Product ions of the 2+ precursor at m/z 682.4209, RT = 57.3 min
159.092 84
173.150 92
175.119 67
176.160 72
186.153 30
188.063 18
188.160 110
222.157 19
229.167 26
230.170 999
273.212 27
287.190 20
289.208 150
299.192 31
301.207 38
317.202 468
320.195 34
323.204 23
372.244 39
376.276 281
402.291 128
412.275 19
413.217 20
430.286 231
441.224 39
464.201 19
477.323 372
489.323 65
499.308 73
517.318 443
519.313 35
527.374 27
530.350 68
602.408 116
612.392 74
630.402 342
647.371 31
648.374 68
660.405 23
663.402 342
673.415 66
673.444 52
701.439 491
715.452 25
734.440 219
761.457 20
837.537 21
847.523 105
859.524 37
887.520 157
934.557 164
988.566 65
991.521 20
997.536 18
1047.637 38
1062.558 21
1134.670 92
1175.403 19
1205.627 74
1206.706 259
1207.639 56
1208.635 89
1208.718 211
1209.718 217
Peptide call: [+229.1629]-SISLAWTK[+229.1629] - 0.99
Molecular formula: C58[13C]8H108N12[15N]2O16; Explained intensity: 72%; Protein: Titin (Ttn, A2ASS6); Protein positions: 31146-31153; Protein's organism: Mus musculus; Neutral mass: 1362.827 Da
Labelled peaks: 159.092 W immonium, 230.170 tag ion, 289.208 a1, 317.202 b1, 376.276 y1, 402.291 a2, 412.275 b2-H2O, 430.286 b2, 477.323 y2, 489.323 a3, 499.308 b3-H2O, 517.318 b3, 602.408 a4, 612.392 b4-H2O, 630.402 b4, 663.402 y3, 673.415 prec-H2O++, 673.444 a5, 701.439 b5, 734.440 y4, 847.523 y5, 859.524 a6, 887.520 b6, 934.557 y6, 988.566 b7, 1047.637 y7

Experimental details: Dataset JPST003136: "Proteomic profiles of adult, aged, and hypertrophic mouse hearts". Species: Mus musculus. Sample conditions: strain: C57BL/6J; material: heart left ventricle. The digestion used trypsin. Fragmentation was carried out by HCD, with Q Exactive as the instrument.